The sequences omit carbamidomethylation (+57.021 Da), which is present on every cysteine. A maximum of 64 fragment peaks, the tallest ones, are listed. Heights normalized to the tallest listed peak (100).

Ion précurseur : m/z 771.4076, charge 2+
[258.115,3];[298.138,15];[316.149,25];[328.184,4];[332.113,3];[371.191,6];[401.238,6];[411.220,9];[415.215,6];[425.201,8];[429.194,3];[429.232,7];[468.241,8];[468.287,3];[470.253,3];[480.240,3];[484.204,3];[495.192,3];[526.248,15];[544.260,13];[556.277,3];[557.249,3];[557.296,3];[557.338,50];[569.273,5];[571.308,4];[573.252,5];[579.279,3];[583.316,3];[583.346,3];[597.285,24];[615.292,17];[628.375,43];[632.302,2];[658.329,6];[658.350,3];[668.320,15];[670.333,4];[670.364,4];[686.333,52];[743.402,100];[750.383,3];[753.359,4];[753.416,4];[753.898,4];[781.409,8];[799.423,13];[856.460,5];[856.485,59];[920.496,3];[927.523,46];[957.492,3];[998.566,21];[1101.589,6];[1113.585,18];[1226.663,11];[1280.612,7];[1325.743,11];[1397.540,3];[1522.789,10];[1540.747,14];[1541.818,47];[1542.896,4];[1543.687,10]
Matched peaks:
b3-H2O	298.14
b3	316.15
VLD internal	328.18
LDAA internal	371.19
a4	401.24
b4-H2O	411.22
SVLD internal	415.22
b4	429.23
b5-H2O	526.25
b5	544.26
y11++	557.30
y5	557.34
b6-H2O	597.29
b6	615.29
y6	628.38
b7-H2O	668.32
b7	686.33
y7	743.40
b8-H2O	781.41
b8	799.42
y8	856.49
y9	927.52
y10	998.57
y11	1113.59
y12	1226.66
y13	1325.74
parent	1541.82
Candidates, best first:
1. ESVLDAAIDAPATLR (secure)
PTMs: none
Intensity explained: 80%
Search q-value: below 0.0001
Protein's organism: Akkermansia muciniphila
Precursor neutral mass: 1540.801 Da

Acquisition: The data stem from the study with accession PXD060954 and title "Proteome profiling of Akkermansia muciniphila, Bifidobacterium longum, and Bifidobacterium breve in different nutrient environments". Organism(s): Akkermansia muciniphila ATCC BAA-835. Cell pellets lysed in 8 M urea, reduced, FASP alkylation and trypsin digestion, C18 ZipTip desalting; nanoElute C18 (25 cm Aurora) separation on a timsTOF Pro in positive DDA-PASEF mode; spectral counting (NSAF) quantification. Conditions of this sample: strain: ATCC BAA-835; treatment: monoculture; medium: BHI base medium; material: cell pellet; time: 24 h. The peptides come from proteins digested with trypsin. Mass spectrometer used: timsTOF Pro.